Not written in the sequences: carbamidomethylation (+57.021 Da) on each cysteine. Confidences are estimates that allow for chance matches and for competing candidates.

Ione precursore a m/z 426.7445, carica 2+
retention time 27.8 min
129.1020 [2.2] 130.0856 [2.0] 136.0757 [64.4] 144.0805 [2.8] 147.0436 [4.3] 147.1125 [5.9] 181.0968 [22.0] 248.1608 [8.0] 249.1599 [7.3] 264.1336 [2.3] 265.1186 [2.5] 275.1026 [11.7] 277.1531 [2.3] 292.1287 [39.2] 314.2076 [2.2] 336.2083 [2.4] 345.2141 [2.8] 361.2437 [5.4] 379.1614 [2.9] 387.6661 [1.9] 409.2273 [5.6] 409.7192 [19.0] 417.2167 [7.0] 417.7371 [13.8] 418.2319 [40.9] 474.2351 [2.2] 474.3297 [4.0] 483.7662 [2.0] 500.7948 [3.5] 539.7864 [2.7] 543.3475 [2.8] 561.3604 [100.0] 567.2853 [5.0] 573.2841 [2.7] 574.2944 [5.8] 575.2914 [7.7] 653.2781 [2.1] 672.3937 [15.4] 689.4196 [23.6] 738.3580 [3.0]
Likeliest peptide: YQSLLTK - almost certain, 99%
Modifications: none
Molecular formula: C39H65N9O12
Share of listed intensity explained: 76%
Measured neutral mass: 851.474 Da
Assignments: 129.10 [y1-18]; 130.09 [y1-17]; 136.08 [immonium Y]; 147.11 [y1]; 248.16 [y2]; 264.13 [a2]; 275.10 [b2-17]; 292.13 [b2]; 314.21 [int(SLL)]; 336.21 [y6-18(2+)]; 345.21 [y6(2+)]; 361.24 [y3]; 379.16 [b3]; 417.74 [precursor-18(2+)]; 418.23 [precursor-17(2+)]; 474.24 [b4-18]; 474.33 [y4]; 543.35 [y5-18]; 561.36 [y5]; 672.39 [y6-17]; 689.42 [y6]

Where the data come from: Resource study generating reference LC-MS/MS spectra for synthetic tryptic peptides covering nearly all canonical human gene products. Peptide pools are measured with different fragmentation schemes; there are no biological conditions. Experimental condition: run type: standard. The data were collected using HCD fragmentation. The peptides are synthetic standards.